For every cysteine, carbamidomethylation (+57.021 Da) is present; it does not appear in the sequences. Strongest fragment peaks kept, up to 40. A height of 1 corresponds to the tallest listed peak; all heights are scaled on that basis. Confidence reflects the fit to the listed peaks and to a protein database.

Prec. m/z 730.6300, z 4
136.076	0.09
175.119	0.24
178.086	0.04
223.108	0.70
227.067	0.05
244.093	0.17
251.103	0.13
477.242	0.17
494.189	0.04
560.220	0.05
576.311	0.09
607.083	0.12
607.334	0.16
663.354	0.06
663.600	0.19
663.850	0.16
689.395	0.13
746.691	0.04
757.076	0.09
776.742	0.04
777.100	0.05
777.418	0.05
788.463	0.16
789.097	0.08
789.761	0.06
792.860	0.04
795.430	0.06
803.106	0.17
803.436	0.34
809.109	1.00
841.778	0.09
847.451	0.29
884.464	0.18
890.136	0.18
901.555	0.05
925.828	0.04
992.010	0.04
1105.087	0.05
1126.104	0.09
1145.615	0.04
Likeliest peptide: SYQDPSNAQFLESIRRGEVPAELRR at M+1 - 0.60
Observed mass: 2918.491 Da (M+1 peak)
Assignments: 809.109 is y21+++, 223.108 is a2+, 847.451 is y22+++, 175.119 is y1+, 890.136 is y23+++, 244.093 is QD internal, 251.103 is b2+, 136.076 is immonium Y, 494.189 is b4+

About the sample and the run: The biological source of the sample is Homo sapiens. The sample was digested using trypsin. Dissociation method: HCD.